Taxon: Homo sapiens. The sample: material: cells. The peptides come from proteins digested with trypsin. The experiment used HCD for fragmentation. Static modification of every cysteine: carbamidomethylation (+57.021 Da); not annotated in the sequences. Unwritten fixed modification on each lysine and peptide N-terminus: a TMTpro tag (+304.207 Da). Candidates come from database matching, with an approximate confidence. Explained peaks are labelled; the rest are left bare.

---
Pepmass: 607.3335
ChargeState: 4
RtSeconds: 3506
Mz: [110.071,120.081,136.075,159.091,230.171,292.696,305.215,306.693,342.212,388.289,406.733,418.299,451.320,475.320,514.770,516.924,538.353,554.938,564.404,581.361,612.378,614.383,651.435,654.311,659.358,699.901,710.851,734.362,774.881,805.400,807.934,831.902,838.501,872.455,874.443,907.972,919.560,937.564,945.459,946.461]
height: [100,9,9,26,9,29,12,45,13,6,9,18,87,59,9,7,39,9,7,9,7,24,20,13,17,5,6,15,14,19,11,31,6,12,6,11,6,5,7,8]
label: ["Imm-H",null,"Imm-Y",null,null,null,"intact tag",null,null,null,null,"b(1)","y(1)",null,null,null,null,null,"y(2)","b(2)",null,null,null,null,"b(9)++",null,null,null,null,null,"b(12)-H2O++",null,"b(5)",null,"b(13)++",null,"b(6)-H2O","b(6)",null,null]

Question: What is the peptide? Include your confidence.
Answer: IYVASVHQDLSDDDIK
Reliability: 0.99

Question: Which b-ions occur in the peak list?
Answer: b1, b2, b5, b6, b9 and b13.

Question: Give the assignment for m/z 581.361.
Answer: Peak m/z 581.361 -> b(2): the first 2 residues (IY), charge 1+.

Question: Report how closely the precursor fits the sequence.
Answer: The calculated m/z is 607.3319, so the error is +2.6 ppm.

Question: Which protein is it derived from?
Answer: Poly(U)-binding-splicing factor PUF60 (PUF60, Q9UHX1), residues 228 to 243.